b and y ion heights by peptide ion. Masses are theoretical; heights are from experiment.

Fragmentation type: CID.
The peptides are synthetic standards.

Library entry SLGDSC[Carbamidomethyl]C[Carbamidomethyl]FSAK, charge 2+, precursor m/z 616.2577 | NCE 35
201.123 12 b2
218.150 3 y2
258.145 6 b3
305.182 8 y3
373.172 8 b4
430.175 6 y7++
452.250 11 y4
460.204 8 b5
516.200 22 y9++
620.234 1 b6
772.312 19 y6
780.265 3 b7
859.344 25 y7
927.333 6 b8
974.371 12 y8
1014.366 6 b9
1031.392 100 y9
1085.403 6 b10

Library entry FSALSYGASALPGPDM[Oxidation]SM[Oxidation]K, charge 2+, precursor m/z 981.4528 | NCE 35
294.148 1 y2
306.145 1 b3
381.180 1 y3
419.229 1 b4
504.230 1 y9++
506.261 1 b5
528.216 2 y4
583.265 1 y11++
643.243 1 y5
647.294 1 y13++
669.324 1 b6
726.346 1 b7
728.826 1 y14++
740.295 2 y6
772.342 2 y15++
797.317 5 y7
797.383 5 b8
828.884 1 y16++
864.403 1 y17++
884.415 1 b9
894.370 100 y8
955.452 6 b10
1007.454 18 y9
1068.536 18 b11
1078.491 6 y10
1165.523 8 y11
1165.589 8 b12
1222.610 1 b13
1236.560 2 y12
1293.581 7 y13
1319.663 1 b14
1434.690 1 b15
1456.645 2 y14
1543.677 2 y15
1581.725 1 b16
1656.761 1 y16
1668.757 1 b17
1815.793 1 b18

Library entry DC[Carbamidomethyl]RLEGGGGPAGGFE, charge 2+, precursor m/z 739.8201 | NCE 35
276.065 2 b2
295.129 17 y2
352.150 5 y3
409.172 23 y4
423.182 1 b8++
432.166 12 b3
480.209 3 y5
500.219 1 b10++
535.738 4 b11++
545.250 24 b4
564.249 5 b12++
577.262 32 y6
592.759 14 b13++
602.291 5 y13++
634.283 27 y7
666.294 100 b14++
674.293 97 b5
682.307 9 y14++
691.305 20 y8
731.314 37 b6
748.326 10 y9
788.336 21 b7
805.348 89 y10
845.357 29 b8
902.378 36 b9
934.390 21 y11
999.431 4 b10
1047.474 13 y12
1070.468 74 b11
1127.490 29 b12
1184.511 25 b13
1203.575 8 y13
1331.580 3 b14
1363.606 1 y14

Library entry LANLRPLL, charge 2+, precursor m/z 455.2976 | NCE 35
132.102 2 y1
185.128 29 b2
245.186 1 y2
249.674 1 y4++
284.682 1 b5++
299.171 13 b3
333.208 4 b6++
342.239 44 y3
363.237 17 y6++
389.750 33 b7++
398.756 13 y7++
412.255 11 b4
498.340 37 y4
568.357 48 b5
611.424 20 y5
665.409 2 b6
725.467 100 y6
778.493 13 b7
796.504 13 y7

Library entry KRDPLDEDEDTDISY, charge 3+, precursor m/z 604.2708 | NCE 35
182.081 6 y1
249.145 1 b4++
269.113 14 y2
285.203 1 b2
305.687 1 b5++
363.201 1 b6++
382.197 1 y3
400.230 1 b3
427.722 1 b7++
485.235 1 b8++
497.224 1 y4
497.283 1 b4
549.757 1 b9++
598.272 1 y5
607.270 1 b10++
657.794 1 b11++
713.299 1 y6
715.307 7 b12++
725.394 1 b6
771.850 57 b13++
815.366 100 b14++
841.855 3 y14++
842.341 3 y7
854.437 1 b7
957.368 1 y8
969.464 1 b8
1086.411 1 y9
1201.438 1 y10

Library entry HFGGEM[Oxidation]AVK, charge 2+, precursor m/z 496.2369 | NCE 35
147.113 1 y1
200.092 1 b4++
246.181 1 y2
285.135 21 b2
317.218 1 y3
325.663 1 y6++
338.131 2 b6++
342.156 2 b3
354.173 1 y7++
373.650 2 b7++
399.178 1 b4
423.184 1 b8++
427.707 4 y8++
464.254 100 y4
528.220 3 b5
593.296 1 y5
650.318 3 y6
675.255 2 b6
707.339 33 y7
746.293 6 b7
845.361 9 b8
854.408 26 y8

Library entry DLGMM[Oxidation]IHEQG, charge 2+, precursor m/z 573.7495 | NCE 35
204.098 2 y2
229.118 13 b2
286.140 12 b3
292.145 2 y5++
333.140 3 y3
365.663 6 y6++
417.180 8 b4
431.183 4 y7++
459.694 30 y8++
470.199 36 y4
472.204 5 b8++
516.236 31 y9++
536.234 76 b9++
564.216 100 b5
583.283 9 y5
677.300 12 b6
730.319 23 y6
814.359 7 b7
861.359 7 y7
918.381 40 y8
943.401 6 b8
1031.465 1 y9
1071.460 1 b9

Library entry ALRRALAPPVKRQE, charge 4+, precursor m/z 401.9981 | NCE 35
148.060 1 y1
171.118 1 b3++
185.128 1 b2
216.614 1 y3++
227.822 1 b6+++
249.169 3 b4++
251.501 1 b7+++
252.817 1 y6+++
276.119 1 y2
280.661 3 y4++
283.852 4 b8+++
285.168 2 y7+++
308.847 1 y8+++
316.203 1 b9+++
330.195 1 y5++
341.230 2 b3
346.542 1 y9+++
349.226 1 b10+++
370.221 37 y10+++
376.748 100 b7++
378.722 2 y6++
422.254 1 y11+++
425.275 13 b8++
427.248 5 y7++
432.220 12 y3
443.958 7 b12+++
462.767 2 y8++
473.801 4 b9++
474.288 4 y12+++
486.644 10 b13+++
511.983 1 y13+++
519.309 1 y9++
523.335 18 b10++
554.827 2 y10++
560.315 28 y4
568.368 1 b5
587.383 1 b11++
632.878 1 y11++
659.383 4 y5
665.433 1 b12++
752.489 1 b7
756.436 2 y6
853.489 1 y7
924.526 1 y8
946.594 1 b9

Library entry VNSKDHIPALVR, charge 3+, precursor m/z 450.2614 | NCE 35
175.119 1 y1
194.139 1 y3++
214.119 5 b2
215.126 1 b4++
272.640 1 b5++
274.187 1 y2
278.184 75 y5++
301.151 1 b3
334.726 5 y6++
341.169 6 b6++
387.271 7 y3
397.711 47 b7++
403.256 1 y7++
429.246 1 b4
446.238 1 b8++
458.309 7 y4
460.769 1 y8++
481.756 1 b9++
524.817 1 y9++
538.298 1 b10++
544.273 1 b5
555.361 100 y5
568.333 10 y10++
587.833 1 b11++
625.354 5 y11++
668.445 1 y6
681.331 20 b6
794.416 24 b7
805.504 1 y7
920.531 1 y8
962.505 1 b9
1075.589 1 b10

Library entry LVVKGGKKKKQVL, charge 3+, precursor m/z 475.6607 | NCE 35
213.160 12 b2
231.170 1 y2
244.166 1 y4++
249.176 1 b5++
308.213 1 y5++
312.228 1 b3
359.229 1 y3
372.261 6 y6++
405.782 6 b8++
436.308 1 y7++
440.323 1 b4
464.819 1 y8++
469.829 15 b9++
487.324 2 y4
493.329 13 y9++
497.345 1 b5
533.877 4 b10++
554.366 1 b6
557.377 28 y10++
597.906 21 b11++
606.911 100 y11++
615.419 5 y5
647.440 24 b12++
656.445 35 y12++
682.461 3 b7
743.514 2 y6
810.556 1 b8
871.609 1 y7
928.630 1 y8
938.651 1 b9
985.652 1 y9

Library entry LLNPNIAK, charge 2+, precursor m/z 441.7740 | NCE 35
147.113 1 y1
218.150 1 y2
223.142 1 y4++
227.175 29 b2
271.668 1 y5++
328.690 4 y6++
331.234 1 y3
341.218 13 b3
385.232 1 y7++
445.277 1 y4
542.330 26 y5
552.314 1 b5
656.373 100 y6
665.398 1 b6
736.435 1 b7
769.457 3 y7

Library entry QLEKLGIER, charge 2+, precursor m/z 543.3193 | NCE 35
175.119 15 y1
242.150 12 b2
250.147 1 b4++
294.179 1 y5++
304.162 12 y2
335.200 1 b6++
358.227 14 y6++
371.193 16 b3
417.246 8 y3
422.748 7 y7++
456.263 3 b8++
474.267 100 y4
479.290 17 y8++
499.287 10 b4
587.351 71 y5
612.372 7 b5
669.393 5 b6
715.446 47 y6
782.477 3 b7
844.489 65 y7
911.520 9 b8
957.573 3 y8